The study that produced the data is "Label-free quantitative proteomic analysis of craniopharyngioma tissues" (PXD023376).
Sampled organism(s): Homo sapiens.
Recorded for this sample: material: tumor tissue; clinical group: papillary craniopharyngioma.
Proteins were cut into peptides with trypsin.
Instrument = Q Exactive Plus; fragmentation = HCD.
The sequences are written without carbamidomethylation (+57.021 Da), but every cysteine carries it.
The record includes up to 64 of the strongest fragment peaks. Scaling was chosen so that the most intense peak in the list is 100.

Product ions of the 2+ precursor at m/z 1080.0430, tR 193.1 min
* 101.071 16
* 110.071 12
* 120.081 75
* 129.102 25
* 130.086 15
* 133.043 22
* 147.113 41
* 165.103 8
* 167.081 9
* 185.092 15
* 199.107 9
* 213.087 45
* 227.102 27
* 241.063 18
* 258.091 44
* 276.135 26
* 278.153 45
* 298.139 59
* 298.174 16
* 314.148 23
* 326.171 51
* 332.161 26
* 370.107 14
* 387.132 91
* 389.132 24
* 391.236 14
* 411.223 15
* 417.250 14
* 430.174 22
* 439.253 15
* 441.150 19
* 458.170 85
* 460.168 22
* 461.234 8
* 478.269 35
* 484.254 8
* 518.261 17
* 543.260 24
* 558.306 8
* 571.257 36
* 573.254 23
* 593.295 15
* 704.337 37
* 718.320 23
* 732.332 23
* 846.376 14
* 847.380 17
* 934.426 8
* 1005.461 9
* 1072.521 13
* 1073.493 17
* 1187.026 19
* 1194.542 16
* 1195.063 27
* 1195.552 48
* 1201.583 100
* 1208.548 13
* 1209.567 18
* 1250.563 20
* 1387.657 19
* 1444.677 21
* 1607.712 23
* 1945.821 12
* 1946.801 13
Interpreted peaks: 101.071: imm Q | 129.102: y_1-H2O | 130.086: y_1-NH3 | 147.113: y_1 | 439.253: b_4 | 704.337: y_5 | 934.426: y_7 | 1005.461: y_8 | 1201.583: y_10 | 1387.657: y_11 | 1444.677: y_12
Proposed peptide: LLPDIYGWPVATENWEQK
Match probability: 90%
Modifications: none | Error: -1.0 ppm | Matched intensity: 19% | Bond coverage: 8 of 17 | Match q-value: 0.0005 | Protein match: Neprilysin (MME, P08473) | Organism: Homo sapiens | Measured neutral mass: 2158.071 Da | Residues whose order the peaks leave open: L1-D4, I5-Y6, P9-V10, T12-E13, N14-Q17